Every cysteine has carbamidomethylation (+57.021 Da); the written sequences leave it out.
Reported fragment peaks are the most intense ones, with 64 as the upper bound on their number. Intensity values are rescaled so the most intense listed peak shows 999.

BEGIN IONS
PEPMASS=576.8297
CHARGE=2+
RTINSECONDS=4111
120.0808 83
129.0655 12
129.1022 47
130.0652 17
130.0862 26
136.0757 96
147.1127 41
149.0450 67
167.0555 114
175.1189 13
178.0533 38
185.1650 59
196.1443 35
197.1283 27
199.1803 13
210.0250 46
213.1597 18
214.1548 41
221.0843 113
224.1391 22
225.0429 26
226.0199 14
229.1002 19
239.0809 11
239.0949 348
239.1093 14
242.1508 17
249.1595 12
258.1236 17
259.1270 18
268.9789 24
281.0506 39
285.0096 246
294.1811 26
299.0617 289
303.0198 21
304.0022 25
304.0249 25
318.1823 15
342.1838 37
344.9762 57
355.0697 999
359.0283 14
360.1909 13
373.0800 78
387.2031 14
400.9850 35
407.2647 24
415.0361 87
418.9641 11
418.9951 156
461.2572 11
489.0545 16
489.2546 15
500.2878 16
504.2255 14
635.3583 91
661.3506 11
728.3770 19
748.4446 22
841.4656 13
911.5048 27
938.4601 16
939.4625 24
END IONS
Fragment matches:
120.0808 → immonium F
129.1022 → y1-H2O
130.0862 → y1-NH3
136.0757 → immonium Y
147.1127 → y1
214.1548 → a2
224.1391 → b2-H2O
242.1508 → b2
294.1811 → y2
318.1823 → y5 2+
387.2031 → b3-H2O
407.2647 → y3
500.2878 → b4-H2O
635.3583 → y5
728.3770 → b6-H2O
748.4446 → y6
841.4656 → b7-H2O
911.5048 → y7
Shortlist: {"QLYLPMLFK": "90%"}
Source protein: Exportin-1 (XPO1, O14980)
Location: 407-415
Organism: Homo sapiens
Neutral mass: 1151.645 Da
Residues the ladder does not order: Q1-L2, P5-M6

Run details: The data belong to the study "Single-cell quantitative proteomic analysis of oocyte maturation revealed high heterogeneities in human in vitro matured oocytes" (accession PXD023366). Sample: Homo sapiens. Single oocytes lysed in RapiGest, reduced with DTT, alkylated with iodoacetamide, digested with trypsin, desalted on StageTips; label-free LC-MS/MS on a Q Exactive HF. Sample conditions: material: oocyte (single cell); time: metaphase II; treatment: in vitro maturation. Proteolysis was carried out with trypsin. Fragmentation by HCD; spectra measured on Q Exactive HF.